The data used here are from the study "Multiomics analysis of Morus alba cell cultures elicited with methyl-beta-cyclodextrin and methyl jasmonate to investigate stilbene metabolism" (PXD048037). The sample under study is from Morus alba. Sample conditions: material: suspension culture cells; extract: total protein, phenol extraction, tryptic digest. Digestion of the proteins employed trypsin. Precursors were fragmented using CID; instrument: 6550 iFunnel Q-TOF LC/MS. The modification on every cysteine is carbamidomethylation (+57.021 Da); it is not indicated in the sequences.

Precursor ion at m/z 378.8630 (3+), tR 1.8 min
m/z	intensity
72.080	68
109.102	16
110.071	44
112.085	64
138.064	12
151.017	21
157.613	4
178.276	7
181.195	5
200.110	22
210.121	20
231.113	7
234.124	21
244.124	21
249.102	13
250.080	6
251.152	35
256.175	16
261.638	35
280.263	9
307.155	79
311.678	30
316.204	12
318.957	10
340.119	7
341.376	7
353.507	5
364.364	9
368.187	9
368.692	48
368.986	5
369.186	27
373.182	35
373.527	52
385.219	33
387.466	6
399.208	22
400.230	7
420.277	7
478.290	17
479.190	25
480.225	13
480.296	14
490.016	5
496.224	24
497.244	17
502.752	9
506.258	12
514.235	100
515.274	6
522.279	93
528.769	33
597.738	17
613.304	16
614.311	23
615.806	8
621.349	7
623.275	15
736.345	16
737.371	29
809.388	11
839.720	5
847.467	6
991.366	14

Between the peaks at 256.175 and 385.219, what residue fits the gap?
Observed difference: 129.044. Matching residue: glutamate (E). Residue mass: 129.043.

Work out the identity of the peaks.
514.24 (y4) | 522.28 (b4) | 307.16 (y5++) | 72.08 (immonium V) | 368.69 (b6++) | 110.07 (immonium H) | 373.18 (prec-NH3+++) | 261.64 (b4++) | 385.22 (b3) | 496.22 (y4-H2O) | 399.21 (y3) | 200.11 (y3++) | 256.18 (b2) | 613.30 (y5) | 368.19 (b3-NH3) | 621.35 (b5)

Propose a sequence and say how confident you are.
RVEHVDHSR
Probability: 0.99
Other candidates: -

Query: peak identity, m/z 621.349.
The signal at m/z 621.349 is annotated b5: the first 5 residues (RVEHV), charge 1+.